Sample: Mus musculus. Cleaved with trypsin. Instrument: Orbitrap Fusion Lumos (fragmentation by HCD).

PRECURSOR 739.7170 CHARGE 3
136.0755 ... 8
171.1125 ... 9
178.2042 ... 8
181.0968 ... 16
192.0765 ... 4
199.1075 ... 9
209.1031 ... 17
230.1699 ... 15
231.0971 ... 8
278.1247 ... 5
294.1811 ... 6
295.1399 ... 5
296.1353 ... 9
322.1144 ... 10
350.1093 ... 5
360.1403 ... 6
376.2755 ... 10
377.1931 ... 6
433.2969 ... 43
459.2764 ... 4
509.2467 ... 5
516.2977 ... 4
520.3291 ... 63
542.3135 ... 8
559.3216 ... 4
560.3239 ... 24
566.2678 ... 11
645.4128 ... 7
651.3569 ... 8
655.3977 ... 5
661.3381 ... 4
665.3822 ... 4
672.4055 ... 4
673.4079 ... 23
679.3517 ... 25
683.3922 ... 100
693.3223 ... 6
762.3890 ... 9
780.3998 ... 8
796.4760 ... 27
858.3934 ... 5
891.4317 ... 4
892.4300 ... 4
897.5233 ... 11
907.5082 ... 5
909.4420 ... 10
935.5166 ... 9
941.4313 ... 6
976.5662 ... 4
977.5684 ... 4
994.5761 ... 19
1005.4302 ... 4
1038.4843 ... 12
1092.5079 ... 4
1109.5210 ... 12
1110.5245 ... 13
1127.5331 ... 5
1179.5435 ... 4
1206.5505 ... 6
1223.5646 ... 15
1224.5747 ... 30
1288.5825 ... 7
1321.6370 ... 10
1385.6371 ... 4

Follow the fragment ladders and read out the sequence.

The precursor ion (m/z 739.7170, charge 3+) has a neutral mass of 2216.129 Da.

y-ion ladder, read starting at the C-terminus, from H2O plus a proton (19.018):
y1 376.2755: +357.2577 = K(+229.16)
y2 433.2969: +57.0214 = G
y3 520.3291: +87.0322 = S
y4 683.3922: +163.0631 = Y
y5 796.4760: +113.0838 = L/I
y6 897.5233: +101.0473 = T
y7 994.5761: +97.0528 = P
Step from the last y ion to MH+: 1222.56 = an open gap

b series, read from the N-terminus, starting from a proton (1.007):
b2 209.1031: +208.0958 = a gap that fits A + H (order open)
b3 296.1353: +87.0322 = S
b5 509.2467: +213.1114 = a gap that fits G + R, or N + V (order open)
b6 566.2678: +57.0211 = G
b7 679.3517: +113.0839 = L/I
b8 780.3998: +101.0481 = T
b9 909.4420: +129.0422 = E
b10 1038.4843: +129.0423 = E
b11 1109.5210: +71.0367 = A
b12 1223.5646: +114.0436 = N

Sequence with mass gaps: [208.0958]S[213.1114]GLTEEANPTLYSGK(tmt). L stands for leucine or isoleucine, which have the same mass.

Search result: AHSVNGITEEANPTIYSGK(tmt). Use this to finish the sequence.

Gap 208.0958 -> AH (208.096)
Gap 213.1114 -> VN (213.111)
Its calculated mass is 2216.128 Da, and the precursor gives 2216.129.

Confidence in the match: 0.99
Assignments: y4 (683.39) | y3 (520.33) | y2 (433.30) | y5 (796.48) | b7 (679.35) | y7 (994.58) | b2 (209.10) | internal PT-H2O (181.10) | tag ion (230.17) | b12 (1223.56) | b11 isotope (1110.52) | b11 (1109.52) | b10 (1038.48) | b6 (566.27) | y6 (897.52) | b9 (909.44) | y1 (376.28) | internal GI (171.11) | b3 (296.14) | internal PT (199.11) | b8-H2O (762.39) | imm(Y) (136.08) | a7 (651.36) | b8 (780.40) | internal TE (231.10) | internal TEE (360.14) | b4-H2O (377.19) | b3-H2O (278.12) | b5 (509.25) | y4-H2O (665.38) | b9-H2O isotope (892.43) | b9-H2O (891.43) | b7-H2O (661.34) | y7-H2O isotope (977.57) | y7-H2O (976.57)